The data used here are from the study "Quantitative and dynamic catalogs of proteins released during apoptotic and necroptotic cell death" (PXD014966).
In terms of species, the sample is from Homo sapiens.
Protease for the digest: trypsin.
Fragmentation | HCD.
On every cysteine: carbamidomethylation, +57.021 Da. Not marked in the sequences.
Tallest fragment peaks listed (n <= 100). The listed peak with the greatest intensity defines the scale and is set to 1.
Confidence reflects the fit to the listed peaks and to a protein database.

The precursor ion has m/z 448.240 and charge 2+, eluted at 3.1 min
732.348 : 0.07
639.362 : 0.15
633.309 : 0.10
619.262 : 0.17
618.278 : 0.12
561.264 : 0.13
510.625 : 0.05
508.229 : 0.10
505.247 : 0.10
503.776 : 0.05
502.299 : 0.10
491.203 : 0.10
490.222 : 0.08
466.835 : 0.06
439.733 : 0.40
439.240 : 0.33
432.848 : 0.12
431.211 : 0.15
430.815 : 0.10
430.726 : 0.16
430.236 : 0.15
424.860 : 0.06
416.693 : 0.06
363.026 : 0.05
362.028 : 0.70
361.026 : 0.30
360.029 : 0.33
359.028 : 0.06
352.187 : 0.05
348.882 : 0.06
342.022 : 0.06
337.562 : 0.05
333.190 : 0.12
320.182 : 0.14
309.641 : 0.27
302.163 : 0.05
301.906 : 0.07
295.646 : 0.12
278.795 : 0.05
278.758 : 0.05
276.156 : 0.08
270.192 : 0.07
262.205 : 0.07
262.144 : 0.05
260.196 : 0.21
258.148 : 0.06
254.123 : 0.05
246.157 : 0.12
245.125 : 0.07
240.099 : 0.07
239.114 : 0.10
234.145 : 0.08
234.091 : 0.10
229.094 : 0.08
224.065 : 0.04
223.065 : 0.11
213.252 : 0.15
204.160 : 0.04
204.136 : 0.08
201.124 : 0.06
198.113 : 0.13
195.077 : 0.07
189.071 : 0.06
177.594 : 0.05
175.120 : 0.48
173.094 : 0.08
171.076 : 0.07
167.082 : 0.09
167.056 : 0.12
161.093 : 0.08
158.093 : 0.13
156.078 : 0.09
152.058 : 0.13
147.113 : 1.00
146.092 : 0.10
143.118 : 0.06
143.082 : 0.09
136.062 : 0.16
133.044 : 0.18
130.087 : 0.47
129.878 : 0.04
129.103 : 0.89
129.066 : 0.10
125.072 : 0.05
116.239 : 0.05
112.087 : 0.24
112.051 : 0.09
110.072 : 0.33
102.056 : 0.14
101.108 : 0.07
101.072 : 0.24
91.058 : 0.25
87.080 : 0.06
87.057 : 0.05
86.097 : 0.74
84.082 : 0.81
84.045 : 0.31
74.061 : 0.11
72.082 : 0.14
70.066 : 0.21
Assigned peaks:
  84.045 Imm-Q-NH3
  84.082 Imm-K-NH3
  86.097 Imm-L/I
  87.057 Imm-N
  101.072 a1
  101.108 Imm-K
  110.072 Imm-H
  129.103 y1-H2O
  130.087 y1-NH3
  147.113 y1
  239.114 b2-H2O
  240.099 b2-NH3
  260.196 y2
  309.641 b5-H2O++
  320.182 y5++
  439.240 p-H2O++
  439.733 p-NH3++
  490.222 b4-H2O
  491.203 b4-NH3
  502.299 y4
  508.229 b4
  618.278 b5-H2O
  619.262 b5-NH3
  639.362 y5
  732.348 b6-NH3
Possible identities:
- QQHNQLK - 95%
Calculated monoisotopic mass: 894.4672 Da
Backbone bonds with an ion: 5 of 6
Protein's organism: Homo sapiens
Observed mass: 894.465 Da